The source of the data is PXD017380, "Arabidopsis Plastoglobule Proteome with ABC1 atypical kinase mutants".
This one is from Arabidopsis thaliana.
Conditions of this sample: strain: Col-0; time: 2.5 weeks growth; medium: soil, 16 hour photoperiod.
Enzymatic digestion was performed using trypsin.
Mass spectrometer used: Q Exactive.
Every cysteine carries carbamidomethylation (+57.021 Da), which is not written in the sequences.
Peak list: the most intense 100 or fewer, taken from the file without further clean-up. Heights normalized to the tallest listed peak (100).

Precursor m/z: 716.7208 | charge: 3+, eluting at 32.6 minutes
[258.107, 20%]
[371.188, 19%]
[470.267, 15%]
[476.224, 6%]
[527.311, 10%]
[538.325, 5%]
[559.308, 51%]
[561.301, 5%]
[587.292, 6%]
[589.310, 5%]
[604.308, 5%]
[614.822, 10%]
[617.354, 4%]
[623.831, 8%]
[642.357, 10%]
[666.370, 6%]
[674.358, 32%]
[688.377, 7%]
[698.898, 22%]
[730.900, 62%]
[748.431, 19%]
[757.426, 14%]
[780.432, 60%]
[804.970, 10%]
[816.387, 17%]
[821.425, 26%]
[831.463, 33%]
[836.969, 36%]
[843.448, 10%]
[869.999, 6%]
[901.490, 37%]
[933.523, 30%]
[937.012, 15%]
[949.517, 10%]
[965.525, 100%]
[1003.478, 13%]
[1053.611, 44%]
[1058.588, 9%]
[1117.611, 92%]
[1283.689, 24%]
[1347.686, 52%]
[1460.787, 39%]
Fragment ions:
617.35 → y6
821.43 → y8
949.52 → y9
1117.61 → y11
559.31 → y11(2+)
623.83 → y12(2+)
1347.69 → y13
674.36 → y13(2+)
1460.79 → y14
730.90 → y14(2+)
780.43 → y15(2+)
836.97 → y16(2+)
901.49 → y17(2+)
937.01 → y18(2+)
965.53 → y19(2+)
476.22 → b5
589.31 → b6
688.38 → b7
757.43 → y8-CH4SO
1053.61 → y11-CH4SO
527.31 → y11-CH4SO(2+)
614.82 → y12-H2O(2+)
642.36 → y13-CH4SO(2+)
698.90 → y14-CH4SO(2+)
748.43 → y15-CH4SO(2+)
804.97 → y16-CH4SO(2+)
933.52 → y19-CH4SO(2+)
Interpretation: AFGAELVLTEPAKGM[Oxidation]TGAIQK (high, 99%)
Elemental formula: C95H158N24O30S; Calculated mass: 2147.1296 Da; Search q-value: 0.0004; Protein match: Cysteine synthase, chloroplastic/chromoplastic (OASB, P47999); Species: Arabidopsis thaliana